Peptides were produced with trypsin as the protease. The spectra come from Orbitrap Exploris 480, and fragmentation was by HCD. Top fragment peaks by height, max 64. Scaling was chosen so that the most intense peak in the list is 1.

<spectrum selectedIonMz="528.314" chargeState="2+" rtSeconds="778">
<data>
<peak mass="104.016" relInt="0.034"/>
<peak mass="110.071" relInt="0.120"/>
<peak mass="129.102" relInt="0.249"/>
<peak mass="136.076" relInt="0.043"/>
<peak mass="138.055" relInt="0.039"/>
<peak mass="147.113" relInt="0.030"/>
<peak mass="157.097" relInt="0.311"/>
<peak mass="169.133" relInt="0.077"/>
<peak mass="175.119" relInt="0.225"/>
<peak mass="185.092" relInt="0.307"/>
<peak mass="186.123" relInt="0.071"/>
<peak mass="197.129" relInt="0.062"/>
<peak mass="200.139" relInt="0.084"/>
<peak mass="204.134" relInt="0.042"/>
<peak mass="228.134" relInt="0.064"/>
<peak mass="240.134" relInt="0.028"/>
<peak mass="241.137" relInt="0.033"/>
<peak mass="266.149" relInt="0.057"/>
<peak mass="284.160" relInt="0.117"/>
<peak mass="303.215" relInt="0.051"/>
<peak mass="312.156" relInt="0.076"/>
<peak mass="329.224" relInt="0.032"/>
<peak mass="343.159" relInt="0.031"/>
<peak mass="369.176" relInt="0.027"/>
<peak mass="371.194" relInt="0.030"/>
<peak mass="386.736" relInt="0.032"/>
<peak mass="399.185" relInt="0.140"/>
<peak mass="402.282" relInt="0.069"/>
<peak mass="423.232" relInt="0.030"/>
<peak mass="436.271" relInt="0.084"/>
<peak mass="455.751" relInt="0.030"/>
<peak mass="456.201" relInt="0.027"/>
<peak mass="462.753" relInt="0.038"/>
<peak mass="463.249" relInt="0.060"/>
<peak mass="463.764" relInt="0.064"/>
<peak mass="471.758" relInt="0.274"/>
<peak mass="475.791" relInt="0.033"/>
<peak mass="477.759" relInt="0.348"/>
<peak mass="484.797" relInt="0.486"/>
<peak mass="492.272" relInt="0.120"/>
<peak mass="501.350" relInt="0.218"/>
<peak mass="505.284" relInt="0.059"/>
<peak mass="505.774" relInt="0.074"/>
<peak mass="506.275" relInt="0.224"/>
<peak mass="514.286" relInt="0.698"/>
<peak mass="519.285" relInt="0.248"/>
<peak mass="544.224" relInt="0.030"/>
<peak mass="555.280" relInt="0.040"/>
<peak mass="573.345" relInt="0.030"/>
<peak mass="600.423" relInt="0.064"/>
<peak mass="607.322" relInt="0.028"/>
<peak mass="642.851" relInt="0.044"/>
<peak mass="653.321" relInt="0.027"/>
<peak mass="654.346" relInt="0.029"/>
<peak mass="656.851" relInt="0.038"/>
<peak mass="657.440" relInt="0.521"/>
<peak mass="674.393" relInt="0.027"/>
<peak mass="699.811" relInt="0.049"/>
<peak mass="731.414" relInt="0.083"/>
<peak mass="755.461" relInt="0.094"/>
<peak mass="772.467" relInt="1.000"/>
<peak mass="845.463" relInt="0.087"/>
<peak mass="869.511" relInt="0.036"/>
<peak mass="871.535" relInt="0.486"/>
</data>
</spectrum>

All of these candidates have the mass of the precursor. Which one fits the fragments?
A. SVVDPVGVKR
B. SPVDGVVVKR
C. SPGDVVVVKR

The answer is B.

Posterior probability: 0.99
What each peak is:
175.119	y1
303.215	y2
402.282	y3
501.350	y4
600.423	y5
657.440	y6
329.224	y6++
772.467	y7
386.736	y7++
871.535	y8
436.271	y8++
484.797	y9++
185.092	b2
284.160	b3
399.185	b4
555.280	b6
654.346	b7
475.791	y9-H2O++
266.149	b3-H2O
157.097	a2
371.194	a4
169.133	internal-PV-CO
197.129	internal-PV
312.156	internal-PVD
369.176	internal-PVDG